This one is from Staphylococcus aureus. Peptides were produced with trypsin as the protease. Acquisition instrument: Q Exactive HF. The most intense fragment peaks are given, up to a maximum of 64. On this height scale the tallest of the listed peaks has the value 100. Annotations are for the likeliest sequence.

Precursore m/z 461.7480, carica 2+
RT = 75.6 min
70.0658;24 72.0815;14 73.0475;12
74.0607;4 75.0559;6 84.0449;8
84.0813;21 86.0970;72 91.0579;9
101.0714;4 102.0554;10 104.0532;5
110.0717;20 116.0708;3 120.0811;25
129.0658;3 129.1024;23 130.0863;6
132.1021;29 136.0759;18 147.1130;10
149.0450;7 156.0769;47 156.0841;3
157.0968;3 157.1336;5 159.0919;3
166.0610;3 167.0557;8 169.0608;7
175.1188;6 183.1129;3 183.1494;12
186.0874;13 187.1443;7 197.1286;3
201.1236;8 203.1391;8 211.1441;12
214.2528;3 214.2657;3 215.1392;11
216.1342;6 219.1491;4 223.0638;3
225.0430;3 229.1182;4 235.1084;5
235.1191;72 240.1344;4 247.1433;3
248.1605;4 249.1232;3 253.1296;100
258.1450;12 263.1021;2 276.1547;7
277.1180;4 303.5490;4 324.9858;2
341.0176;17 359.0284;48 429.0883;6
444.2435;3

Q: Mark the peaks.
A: y1 +L 132.1021, y2 +A 203.1391, b2 +SK 216.1342, b4 +LD 444.2435, imm(E-H2O) 84.0449, imm(K-NH3) 84.0813, imm(L/I) 86.0970, imm(E) 102.0554, imm(F) 120.0811

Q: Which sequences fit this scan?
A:
1. SKLDFEAL	95%

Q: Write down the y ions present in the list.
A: y1 and y2.